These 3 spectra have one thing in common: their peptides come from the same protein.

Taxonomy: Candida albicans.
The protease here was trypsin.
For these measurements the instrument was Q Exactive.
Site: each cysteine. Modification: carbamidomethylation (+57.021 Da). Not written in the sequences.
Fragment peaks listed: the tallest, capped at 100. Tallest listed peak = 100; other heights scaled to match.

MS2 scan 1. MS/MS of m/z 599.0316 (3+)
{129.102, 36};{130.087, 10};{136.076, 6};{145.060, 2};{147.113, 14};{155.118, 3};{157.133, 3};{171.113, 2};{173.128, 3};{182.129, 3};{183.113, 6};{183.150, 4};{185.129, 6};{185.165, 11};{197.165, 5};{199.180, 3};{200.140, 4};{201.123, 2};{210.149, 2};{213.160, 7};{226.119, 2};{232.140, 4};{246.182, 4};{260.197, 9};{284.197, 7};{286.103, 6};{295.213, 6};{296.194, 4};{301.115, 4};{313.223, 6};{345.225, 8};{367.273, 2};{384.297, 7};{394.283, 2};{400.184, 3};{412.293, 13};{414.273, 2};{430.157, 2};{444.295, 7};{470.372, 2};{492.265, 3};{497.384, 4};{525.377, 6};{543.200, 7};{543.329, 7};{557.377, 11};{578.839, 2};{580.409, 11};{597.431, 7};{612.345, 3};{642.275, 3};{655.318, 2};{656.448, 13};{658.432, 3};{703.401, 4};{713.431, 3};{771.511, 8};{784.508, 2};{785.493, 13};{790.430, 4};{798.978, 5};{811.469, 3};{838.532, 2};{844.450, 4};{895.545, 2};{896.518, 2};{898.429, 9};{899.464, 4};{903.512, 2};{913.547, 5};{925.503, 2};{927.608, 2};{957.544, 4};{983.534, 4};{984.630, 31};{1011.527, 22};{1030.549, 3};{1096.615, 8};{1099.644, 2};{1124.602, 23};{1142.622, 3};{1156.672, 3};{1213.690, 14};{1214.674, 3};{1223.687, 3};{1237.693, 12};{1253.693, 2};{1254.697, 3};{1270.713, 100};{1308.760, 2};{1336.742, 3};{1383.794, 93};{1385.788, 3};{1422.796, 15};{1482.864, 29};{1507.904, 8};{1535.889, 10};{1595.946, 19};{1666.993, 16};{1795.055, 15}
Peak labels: 129.102 is y1-H2O; 130.087 is y1-NH3; 147.113 is y1; 157.133 is int(AL-CO); 171.113 is int(IG); 182.129 is b2-H2O; 183.113 is b2-NH3; 185.129 is int(AL); 185.165 is int(LV-CO); 200.140 is b2; 213.160 is int(LV); 260.197 is y2; 284.197 is int(ALV); 295.213 is b3-H2O; 296.194 is b3-NH3; 313.223 is b3; 384.297 is a4; 394.283 is b4-H2O; 412.293 is b4; 497.384 is a5; 525.377 is b5; 578.839 is y11 2+; 658.432 is y5; 703.401 is b15-NH3 2+; 771.511 is y6; 811.469 is b9; 925.503 is b11; 927.608 is y8; 984.630 is y9; 1099.644 is y10; 1156.672 is y11; 1213.690 is y12; 1253.693 is y13-NH3; 1270.713 is y13; 1383.794 is y14; 1422.796 is b15; 1482.864 is y15; 1507.904 is a16; 1535.889 is b16; 1595.946 is y16; 1666.993 is y17
What it could be:
- KALVIGGGDGGVLREILK (99%)

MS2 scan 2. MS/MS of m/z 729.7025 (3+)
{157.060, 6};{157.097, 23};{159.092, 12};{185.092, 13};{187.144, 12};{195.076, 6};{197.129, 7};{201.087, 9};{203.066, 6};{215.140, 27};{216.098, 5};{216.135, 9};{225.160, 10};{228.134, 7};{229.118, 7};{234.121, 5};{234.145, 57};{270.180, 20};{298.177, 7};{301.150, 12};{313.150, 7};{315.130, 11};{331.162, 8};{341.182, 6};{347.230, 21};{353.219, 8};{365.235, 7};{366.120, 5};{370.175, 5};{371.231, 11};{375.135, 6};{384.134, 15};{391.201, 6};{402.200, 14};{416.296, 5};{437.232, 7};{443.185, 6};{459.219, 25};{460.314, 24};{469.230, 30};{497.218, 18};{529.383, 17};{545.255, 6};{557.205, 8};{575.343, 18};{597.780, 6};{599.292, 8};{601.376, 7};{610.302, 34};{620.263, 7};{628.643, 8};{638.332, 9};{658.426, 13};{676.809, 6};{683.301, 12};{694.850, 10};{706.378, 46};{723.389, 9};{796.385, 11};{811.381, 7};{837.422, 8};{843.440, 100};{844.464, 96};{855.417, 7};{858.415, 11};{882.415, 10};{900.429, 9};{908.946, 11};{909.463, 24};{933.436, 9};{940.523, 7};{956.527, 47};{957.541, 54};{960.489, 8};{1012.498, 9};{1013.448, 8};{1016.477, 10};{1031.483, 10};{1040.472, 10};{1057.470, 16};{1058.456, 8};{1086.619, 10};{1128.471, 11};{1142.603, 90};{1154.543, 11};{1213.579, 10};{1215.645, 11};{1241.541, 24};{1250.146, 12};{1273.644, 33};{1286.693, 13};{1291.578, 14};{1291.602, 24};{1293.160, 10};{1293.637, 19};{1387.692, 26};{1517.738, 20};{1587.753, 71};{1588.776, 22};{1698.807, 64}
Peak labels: 157.097 is b2; 159.092 is imm W; 187.144 is int(IT-CO); 197.129 is int(IT-H2O); 201.087 is int(AE); 215.140 is int(IT); 216.135 is y2-H2O; 229.118 is int(DI); 234.145 is y2; 270.180 is b3; 301.150 is int(TQA); 313.150 is int(TTQ-H2O); 315.130 is int(AEN); 331.162 is int(TTQ); 347.230 is y3; 353.219 is b4-H2O; 371.231 is b4; 375.135 is int(ENM); 384.134 is int(HMD); 402.200 is int(TTQA); 437.232 is int(WIH); 443.185 is int(QAEN); 460.314 is y4; 497.218 is int(IHMD); 545.255 is int(NMWI); 575.343 is y5; 706.378 is y6; 843.440 is y7; 858.415 is y14 2+; 900.429 is y15-NH3 2+; 908.946 is y15 2+; 956.527 is y8; 1012.498 is b18-NH3 2+; 1142.603 is y9; 1213.579 is b11-H2O; 1273.644 is y10; 1387.692 is y11; 1587.753 is y13; 1698.807 is y14-NH3
What it could be:
- GVITTQAENMWIHMDIISK (99%)

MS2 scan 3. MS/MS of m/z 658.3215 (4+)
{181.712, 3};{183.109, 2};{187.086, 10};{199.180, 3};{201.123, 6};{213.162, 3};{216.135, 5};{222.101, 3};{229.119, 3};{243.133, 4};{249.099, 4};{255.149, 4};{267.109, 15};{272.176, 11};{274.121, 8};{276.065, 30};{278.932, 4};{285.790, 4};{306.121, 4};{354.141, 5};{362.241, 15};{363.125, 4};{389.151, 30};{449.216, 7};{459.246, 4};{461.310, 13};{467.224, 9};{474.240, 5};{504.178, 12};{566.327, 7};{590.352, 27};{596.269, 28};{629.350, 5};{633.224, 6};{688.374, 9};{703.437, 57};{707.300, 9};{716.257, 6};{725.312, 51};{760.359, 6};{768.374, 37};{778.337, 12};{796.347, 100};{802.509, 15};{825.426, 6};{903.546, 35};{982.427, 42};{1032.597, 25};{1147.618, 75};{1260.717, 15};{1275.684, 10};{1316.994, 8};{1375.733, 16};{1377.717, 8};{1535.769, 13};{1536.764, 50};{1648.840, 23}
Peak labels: 201.123 is int(SI); 213.162 is int(VI); 216.135 is int(SK); 229.119 is int(DI); 243.133 is int(IE); 249.099 is b2-H2O; 267.109 is b2; 274.121 is int(LC); 276.065 is int(CD); 354.141 is b3; 362.241 is y3; 389.151 is int(LCD); 449.216 is b4-H2O; 459.246 is y12 3+; 461.310 is y4; 467.224 is b4; 504.178 is int(CDID); 590.352 is y5; 596.269 is b5; 688.374 is y12 2+; 703.437 is y6; 707.300 is b6-H2O; 725.312 is b6; 768.374 is y13 2+; 778.337 is b7-H2O; 796.347 is b7; 802.509 is y7; 903.546 is y8; 982.427 is b8; 1032.597 is y9; 1147.618 is y10; 1260.717 is y11; 1375.733 is y12; 1535.769 is y13; 1648.840 is y14
What it could be:
- HESIEEAWLCDIDETVIEVSKK (99%)

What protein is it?
Spermidine synthase (SPE3, Q59Z50).

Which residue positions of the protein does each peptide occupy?
KALVIGGGDGGVLREILK (91-108), HESIEEAWLCDIDETVIEVSKK (109-130), GVITTQAENMWIHMDIISK (196-214).

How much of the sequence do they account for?
59 of 297 residues; coverage 20%.